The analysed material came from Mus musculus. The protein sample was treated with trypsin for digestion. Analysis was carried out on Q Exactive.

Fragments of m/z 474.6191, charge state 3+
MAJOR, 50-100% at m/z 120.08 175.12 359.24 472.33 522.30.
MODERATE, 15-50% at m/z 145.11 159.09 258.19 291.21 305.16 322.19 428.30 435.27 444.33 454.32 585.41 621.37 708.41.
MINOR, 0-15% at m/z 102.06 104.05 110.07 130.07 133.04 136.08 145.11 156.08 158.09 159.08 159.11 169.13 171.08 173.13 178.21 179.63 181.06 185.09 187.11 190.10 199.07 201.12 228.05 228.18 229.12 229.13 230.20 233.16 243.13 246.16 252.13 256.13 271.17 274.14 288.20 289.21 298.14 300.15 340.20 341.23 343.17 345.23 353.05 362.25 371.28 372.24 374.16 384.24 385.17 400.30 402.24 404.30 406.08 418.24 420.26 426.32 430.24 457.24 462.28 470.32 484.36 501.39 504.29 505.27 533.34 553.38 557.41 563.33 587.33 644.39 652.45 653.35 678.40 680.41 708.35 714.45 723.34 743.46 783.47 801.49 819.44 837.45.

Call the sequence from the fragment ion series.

The 3+ precursor at m/z 474.6191 corresponds to a neutral mass of 1420.835 Da.

y fragments, read from the C-terminus, starting with one water and one proton (19.018):
y1 175.12: +156.10 = R
y2 322.19: +147.07 = F
y3 435.27: +113.08 = L/I
y4 522.30: +87.03 = S
y5 621.37: +99.07 = V
y6 708.41: +87.04 = S
y7 837.45: +129.04 = E
MH+ minus the last y ion: 584.39 = a gap that this step does not resolve

b ladder (N-terminus first), start = proton (1.007):
b1 258.19: +257.18 = L/I with the terminal +144.10
b2 359.24: +101.05 = T
b3 472.33: +113.09 = L/I
b4 585.41: +113.08 = L/I
b5 714.45: +129.04 = E
b6 801.49: +87.04 = S

Matched peptide: (+144.10)-LTLIESVSLFR. Calculated mass: 1420.841 Da. These steps cannot tell L from I.

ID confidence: 99%
Matched peaks:
mz,ion
175.12,y1
322.19,y2
435.27,y3
522.30,y4
621.37,y5
708.41,y6
837.45,y7
258.19,b1
359.24,b2
472.33,b3
585.41,b4
714.45,b5
801.49,b6
158.09,y1-NH3
305.16,y2-NH3
418.24,y3-NH3
504.29,y4-H2O
505.27,y4-NH3
819.44,y7-H2O
341.23,b2-H2O
454.32,b3-H2O
783.47,b6-H2O
230.20,a1
444.33,a3
557.41,a4
159.11,SV-CO internal
173.13,SL-CO internal
187.11,SV internal
201.12,SL internal
243.13,IE internal
256.13,SVS-H2O internal
274.14,SVS internal
102.06,Imm-E
120.08,Imm-F
145.11,whole tag